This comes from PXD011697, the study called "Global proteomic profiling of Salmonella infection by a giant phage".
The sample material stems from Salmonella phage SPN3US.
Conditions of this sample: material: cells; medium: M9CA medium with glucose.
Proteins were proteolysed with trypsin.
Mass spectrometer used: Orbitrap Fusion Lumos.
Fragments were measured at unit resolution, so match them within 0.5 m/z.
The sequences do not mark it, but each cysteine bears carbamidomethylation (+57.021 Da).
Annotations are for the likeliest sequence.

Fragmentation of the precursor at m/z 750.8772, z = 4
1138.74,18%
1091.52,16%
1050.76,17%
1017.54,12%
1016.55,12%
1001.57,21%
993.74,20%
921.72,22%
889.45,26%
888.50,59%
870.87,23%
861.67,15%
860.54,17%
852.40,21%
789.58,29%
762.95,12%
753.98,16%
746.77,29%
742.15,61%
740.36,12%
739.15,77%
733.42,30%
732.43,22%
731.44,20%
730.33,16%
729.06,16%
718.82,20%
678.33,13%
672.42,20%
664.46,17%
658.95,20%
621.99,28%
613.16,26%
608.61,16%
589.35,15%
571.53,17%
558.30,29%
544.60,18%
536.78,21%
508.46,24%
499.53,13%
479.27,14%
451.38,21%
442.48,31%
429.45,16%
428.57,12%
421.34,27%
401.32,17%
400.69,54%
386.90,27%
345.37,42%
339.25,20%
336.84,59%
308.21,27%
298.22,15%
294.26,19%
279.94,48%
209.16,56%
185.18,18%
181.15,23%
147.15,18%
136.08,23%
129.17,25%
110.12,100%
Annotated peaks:
147.15  y1
294.26  y2
479.27  y4
664.46  y6
888.50  y8
1001.57  y9
1138.74  y10
739.15  y13++
789.58  y14++
870.87  y15++
921.72  y16++
993.74  y18++
1050.76  y19++
209.16  b2
308.21  b3
421.34  b4
558.30  b5
279.94  b5++
672.42  b6
336.84  b6++
400.69  b7++
451.38  b8++
508.46  b9++
536.78  b10++
762.95  b14++
129.17  y1-H2O
589.35  y5-H2O
733.42  y7-H2O
753.98  b14-H2O++
181.15  a2
746.77  p-H2O++++
110.12  Imm-H
136.08  Imm-Y
889.45  y8 13C
ID: HAVIHNQTNGSTYTPLQHIHSGQGQFK
Estimated confidence: secure
Elemental formula: C131H198N42O40
Theoretical neutral mass: 2999.4750 Da
Precursor error: +1.5 ppm
Cleavages seen: 20 of 26
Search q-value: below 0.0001
Measured neutral mass: 2999.480 Da
Residues whose order the peaks leave open: H1-A2, P15-Q17, H20-S21, G22-Q23, G24-Q25